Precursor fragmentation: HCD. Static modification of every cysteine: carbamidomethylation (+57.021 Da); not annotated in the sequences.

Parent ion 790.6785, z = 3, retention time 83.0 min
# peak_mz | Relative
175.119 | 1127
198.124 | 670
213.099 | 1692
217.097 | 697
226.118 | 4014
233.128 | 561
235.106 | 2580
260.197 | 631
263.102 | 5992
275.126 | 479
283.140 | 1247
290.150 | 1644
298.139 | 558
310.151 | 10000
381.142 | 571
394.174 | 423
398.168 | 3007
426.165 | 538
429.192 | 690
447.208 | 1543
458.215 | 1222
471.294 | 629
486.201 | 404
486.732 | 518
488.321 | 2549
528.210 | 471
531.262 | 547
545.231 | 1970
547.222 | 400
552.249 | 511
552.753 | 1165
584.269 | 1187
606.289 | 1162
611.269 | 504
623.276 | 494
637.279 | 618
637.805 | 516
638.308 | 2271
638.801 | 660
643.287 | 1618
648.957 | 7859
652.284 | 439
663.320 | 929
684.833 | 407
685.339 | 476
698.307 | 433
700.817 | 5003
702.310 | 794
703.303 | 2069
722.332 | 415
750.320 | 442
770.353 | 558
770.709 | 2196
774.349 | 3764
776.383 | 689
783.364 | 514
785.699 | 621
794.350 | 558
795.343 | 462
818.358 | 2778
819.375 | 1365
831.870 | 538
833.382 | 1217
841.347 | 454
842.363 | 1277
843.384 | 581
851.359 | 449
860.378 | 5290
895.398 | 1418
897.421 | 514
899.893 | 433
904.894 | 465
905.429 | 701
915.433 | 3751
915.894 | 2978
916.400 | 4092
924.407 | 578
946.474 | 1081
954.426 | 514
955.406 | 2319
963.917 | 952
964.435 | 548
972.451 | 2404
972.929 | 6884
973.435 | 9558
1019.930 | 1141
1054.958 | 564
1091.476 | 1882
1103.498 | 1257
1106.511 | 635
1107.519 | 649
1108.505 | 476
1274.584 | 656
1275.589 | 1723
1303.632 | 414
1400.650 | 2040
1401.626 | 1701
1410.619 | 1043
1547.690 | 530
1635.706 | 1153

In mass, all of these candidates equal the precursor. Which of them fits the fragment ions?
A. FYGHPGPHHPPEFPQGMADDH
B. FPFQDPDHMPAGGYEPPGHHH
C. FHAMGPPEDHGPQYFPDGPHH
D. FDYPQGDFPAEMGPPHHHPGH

The peptide is FDYPQGDFPAEMGPPHHHPGH (D). How many b and y ions does each candidate match? 1 for A, 2 for B, 4 for C and 21 for D.

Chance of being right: 99%
Fragment annotation: 213.10: y2+, 310.15: y3+, 447.21: y4+, 584.27: y5+, 915.43: y8+, 458.22: y8++, 972.45: y9+, 486.73: y9++, 1103.50: y10+, 552.25: y10++, 652.28: y12++, 1400.65: y13+, 700.82: y13++, 1547.69: y14+, 774.35: y14++, 831.87: y15++, 860.38: y16++, 924.41: y17++, 972.93: y18++, 648.96: y18+++, 263.10: b2+, 426.17: b3+, 643.29: y12-H2O++, 851.36: y16-H2O++, 915.89: y17-NH3++, 963.92: y18-H2O++, 964.44: y18-NH3++, 235.11: a2+, 398.17: a3+, 198.12: int PQ-CO, 226.12: int PQ, 275.13: int HH, 283.14: int PQG, 298.14: int PAE, 486.20: int PAEMG, 545.23: int PQGDF, 606.29: int PPHHH, 916.40: y17-NH3++ 13C, 973.44: y18++ 13C